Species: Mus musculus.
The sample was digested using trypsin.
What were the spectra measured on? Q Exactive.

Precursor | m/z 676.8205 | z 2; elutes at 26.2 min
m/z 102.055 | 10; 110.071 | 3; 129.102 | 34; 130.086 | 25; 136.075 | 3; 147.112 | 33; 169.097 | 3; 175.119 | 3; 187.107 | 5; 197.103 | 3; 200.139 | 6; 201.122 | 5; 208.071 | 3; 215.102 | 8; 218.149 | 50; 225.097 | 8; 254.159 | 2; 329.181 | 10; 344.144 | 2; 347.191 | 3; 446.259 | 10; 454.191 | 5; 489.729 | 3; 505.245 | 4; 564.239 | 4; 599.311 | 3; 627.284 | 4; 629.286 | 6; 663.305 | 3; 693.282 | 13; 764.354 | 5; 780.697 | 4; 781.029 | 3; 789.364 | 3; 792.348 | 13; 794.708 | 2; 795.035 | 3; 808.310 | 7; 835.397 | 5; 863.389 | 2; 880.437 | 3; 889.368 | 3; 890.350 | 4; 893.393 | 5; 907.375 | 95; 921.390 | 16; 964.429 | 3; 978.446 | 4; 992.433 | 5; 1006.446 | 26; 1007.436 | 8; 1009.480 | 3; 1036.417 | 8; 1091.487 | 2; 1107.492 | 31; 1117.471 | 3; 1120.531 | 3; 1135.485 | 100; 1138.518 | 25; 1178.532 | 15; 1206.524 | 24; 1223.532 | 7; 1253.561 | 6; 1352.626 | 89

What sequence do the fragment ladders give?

Precursor at m/z 676.8205 and 2+, hence neutral mass 1351.626 Da.

y ladder from the C-terminus, baseline water + proton = 19.018:
y1 147.112: +128.094 = K
y2 218.149: +71.037 = A
y3 347.191: +129.042 = E
y4 446.259: +99.068 = V
y(n) 1253.561: +807.302 = an unresolved gap
Interval from the last y ion to the full peptide (MH+): 99.07 = V

b series, N-terminal residue first, counted from a proton (1.007):
b2 215.102: +214.095 = perhaps D + V (order unknown)
b3 344.144: +129.042 = E
b5 629.286: +285.142 = perhaps E + R, or V + W (order unknown)
b6 792.348: +163.062 = Y
b7 907.375: +115.027 = D
b8 1006.446: +99.071 = V
b9 1135.485: +129.039 = E
b10 1206.524: +71.039 = A
How far from the last b ion to MH+ minus water? 128.10 = K

The complement of y 1253.561 lies 115.02 from b 215.102: D

That gives VDE<285.142>YDVEAK; these steps do not settle the rest.

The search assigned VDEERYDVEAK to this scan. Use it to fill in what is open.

- ER: calculated 285.144, observed 285.142
Whole peptide: calculated 1351.626 Da, measured 1351.626.

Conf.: 99%
Interpreted peaks:
- immonium E, 102.055
- y1-H2O, 129.102
- y1-NH3, 130.086
- immonium Y, 136.075
- y1, 147.112
- a2, 187.107
- y2-H2O, 200.139
- y2-NH3, 201.122
- b2, 215.102
- y2, 218.149
- y3-H2O, 329.181
- b3, 344.144
- y3, 347.191
- y4, 446.259
- b7(2+), 454.191
- y8(2+), 505.245
- internal ERYD, 564.239
- y10(2+), 627.284
- b5, 629.286
- a6, 764.354
- b6, 792.348
- b7-H2O, 889.368
- b7-NH3, 890.350
- b7, 907.375
- a8, 978.446
- b8, 1006.446
- a9, 1107.492
- b9-H2O, 1117.471
- y9-H2O, 1120.531
- b9, 1135.485
- a10, 1178.532
- b10, 1206.524
- y10, 1253.561
- p, 1352.626